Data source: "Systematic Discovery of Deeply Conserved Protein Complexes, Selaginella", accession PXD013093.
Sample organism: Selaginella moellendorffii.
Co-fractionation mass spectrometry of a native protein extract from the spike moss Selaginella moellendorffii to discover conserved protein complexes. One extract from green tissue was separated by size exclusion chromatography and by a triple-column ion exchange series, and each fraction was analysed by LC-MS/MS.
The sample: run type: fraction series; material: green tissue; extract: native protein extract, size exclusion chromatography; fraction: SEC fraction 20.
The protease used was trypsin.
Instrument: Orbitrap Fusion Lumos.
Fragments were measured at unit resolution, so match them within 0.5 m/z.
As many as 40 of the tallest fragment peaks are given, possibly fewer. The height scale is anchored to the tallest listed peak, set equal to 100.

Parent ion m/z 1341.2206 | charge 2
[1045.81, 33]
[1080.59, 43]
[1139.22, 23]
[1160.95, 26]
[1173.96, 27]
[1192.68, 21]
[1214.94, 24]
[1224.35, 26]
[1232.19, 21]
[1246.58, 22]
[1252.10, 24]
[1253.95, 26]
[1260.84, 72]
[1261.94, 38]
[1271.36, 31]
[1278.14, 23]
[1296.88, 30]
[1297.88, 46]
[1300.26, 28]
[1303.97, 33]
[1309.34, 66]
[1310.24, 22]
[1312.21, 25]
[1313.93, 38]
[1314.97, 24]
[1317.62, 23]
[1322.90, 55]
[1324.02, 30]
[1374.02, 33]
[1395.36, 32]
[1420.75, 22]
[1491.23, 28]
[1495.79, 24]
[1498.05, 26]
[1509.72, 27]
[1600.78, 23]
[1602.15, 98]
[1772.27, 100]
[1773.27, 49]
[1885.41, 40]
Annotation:
1045.81  y9
1173.96  y10 +Q
1260.84  y11 +S
1374.02  y12 +L
1602.15  y14 +DL
1772.27  y16 +GI
1885.41  y17 +I
1491.23  b14-H2O
1261.94  y11 isotope
1773.27  y16 isotope
Suggested sequence: LDQVNQVIGIDLLSQSLLELAEDR - 0.90
Monoisotopic mass: 2680.4283 Da | Backbone bonds with an ion: 7 of 23 | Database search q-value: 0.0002 | Protein: Phosphatase PP2A regulatory subunit A/Splicing factor 3B subunit 1-like HEAT repeat domain-containing protein (SELMODRAFT_232183, D8RS10) | Precursor neutral mass: 2680.427 Da